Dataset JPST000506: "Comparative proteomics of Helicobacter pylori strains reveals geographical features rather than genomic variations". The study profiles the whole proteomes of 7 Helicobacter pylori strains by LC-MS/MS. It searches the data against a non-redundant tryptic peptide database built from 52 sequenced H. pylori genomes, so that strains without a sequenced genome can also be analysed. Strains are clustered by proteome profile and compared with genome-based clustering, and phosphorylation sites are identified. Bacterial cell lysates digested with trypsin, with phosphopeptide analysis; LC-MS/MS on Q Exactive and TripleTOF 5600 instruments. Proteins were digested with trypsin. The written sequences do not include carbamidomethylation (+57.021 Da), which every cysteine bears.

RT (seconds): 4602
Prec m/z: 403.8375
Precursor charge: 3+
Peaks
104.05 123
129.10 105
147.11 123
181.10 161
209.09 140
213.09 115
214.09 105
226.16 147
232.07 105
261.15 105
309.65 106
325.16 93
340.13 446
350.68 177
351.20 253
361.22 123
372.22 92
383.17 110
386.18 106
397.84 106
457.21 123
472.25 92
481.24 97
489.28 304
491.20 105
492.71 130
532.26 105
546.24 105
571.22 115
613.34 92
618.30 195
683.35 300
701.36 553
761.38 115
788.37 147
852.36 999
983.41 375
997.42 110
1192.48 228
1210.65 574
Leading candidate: EPMSM[+15.9949]HGYNK
Confidence: very strong
Elemental formula: C50H76N14O17S2; Monoisotopic mass: 1208.4954 Da; Precursor mass error: -3.9 ppm; Taxon: Helicobacter pylori; Observed mass: 1208.491 Da; Order not shown by the fragments: E1-P2, G7-K10
What each peak is: 852.36 y7, 340.13 b3-H2O, 983.41 y8, 618.30 y5, 788.37 y7-CH4SO, 104.05 immonium M, 383.17 y6 2+, 309.65 y5 2+, 397.84 precursor-H2O 3+, 129.10 y1-H2O, 481.24 y4